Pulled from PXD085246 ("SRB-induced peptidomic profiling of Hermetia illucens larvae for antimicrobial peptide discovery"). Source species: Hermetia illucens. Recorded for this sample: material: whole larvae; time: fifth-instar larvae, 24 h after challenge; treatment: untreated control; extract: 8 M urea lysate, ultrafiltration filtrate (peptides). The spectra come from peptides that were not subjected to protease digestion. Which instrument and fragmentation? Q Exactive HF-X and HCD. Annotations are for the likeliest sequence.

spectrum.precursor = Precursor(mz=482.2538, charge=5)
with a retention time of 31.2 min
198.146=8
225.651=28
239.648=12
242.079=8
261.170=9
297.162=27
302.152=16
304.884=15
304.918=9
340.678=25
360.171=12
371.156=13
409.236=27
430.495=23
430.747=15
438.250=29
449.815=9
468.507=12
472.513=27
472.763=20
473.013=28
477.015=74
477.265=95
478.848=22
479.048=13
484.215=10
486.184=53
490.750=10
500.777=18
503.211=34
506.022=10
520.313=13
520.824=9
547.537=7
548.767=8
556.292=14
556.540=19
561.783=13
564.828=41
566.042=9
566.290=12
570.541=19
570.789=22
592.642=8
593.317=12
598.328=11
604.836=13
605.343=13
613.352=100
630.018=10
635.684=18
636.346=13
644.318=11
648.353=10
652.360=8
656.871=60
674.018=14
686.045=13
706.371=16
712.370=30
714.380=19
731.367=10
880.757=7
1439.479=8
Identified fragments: 302.152 is y2, 371.156 is b4-NH3, 409.236 is y9 3+, 438.250 is y10 3+, 478.848 is parent-NH3 5+, 479.048 is parent-NH3 5+ isotope, 486.184 is b5-NH3, 490.750 is b9 2+, 500.777 is y7 2+, 503.211 is b5, 564.828 is y8 2+, 604.836 is y9-NH3 2+, 605.343 is y9-NH3 2+ isotope, 613.352 is y9 2+, 635.684 is y15 3+, 644.318 is y4, 648.353 is y10-NH3 2+, 656.871 is y10 2+, 674.018 is y16 3+, 712.370 is y17 3+, 714.380 is y11 2+, 731.367 is y5
Possible peptides:
1) KGSDDIRAHDSPKIRSWRPW	confident, 99%
Mods: none
Elemental formula: C106H163N35O30
Intensity explained: 44%
Species: Hermetia illucens
Precursor neutral mass: 2406.233 Da